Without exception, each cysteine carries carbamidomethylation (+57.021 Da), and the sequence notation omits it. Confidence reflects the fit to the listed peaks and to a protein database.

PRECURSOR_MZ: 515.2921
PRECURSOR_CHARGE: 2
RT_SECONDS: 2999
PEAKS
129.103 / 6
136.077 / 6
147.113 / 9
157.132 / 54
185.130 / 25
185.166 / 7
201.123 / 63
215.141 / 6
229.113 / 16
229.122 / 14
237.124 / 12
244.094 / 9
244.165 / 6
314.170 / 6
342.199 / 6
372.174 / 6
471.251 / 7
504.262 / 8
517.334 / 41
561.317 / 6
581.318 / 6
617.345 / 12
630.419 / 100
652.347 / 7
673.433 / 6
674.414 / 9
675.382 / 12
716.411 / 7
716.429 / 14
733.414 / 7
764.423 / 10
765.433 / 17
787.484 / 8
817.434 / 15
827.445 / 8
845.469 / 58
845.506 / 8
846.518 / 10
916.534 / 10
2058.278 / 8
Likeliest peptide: ALEVLEEVK - high, 99%
Modifications: none | Formula: C46H80N10O16 | Calculated mass: 1028.5754 Da | Mass error: -5.6 ppm | Matched intensity: 32% | Bonds covered: 5 of 8 | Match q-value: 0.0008 | Protein: Chaperonin containing TCP1 subunit 6B (CCT6B, A0A2I3SLB2) | Species: Pan troglodytes | Neutral mass: 1028.570 Da
Peak labels:
y1-H2O	129.10
y1	147.11
a2	157.13
b2	185.13
b3	314.17
LEV internal	342.20
LEE internal	372.17
y4	504.26
y5	617.35
y6	716.41
y7-H2O	827.45
y7	845.47

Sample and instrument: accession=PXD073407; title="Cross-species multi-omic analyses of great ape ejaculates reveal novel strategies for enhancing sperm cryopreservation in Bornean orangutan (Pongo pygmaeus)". The study covers Pan troglodytes and Pongo pygmaeus. Protease for the digest: trypsin. The peptides were measured on Orbitrap Fusion.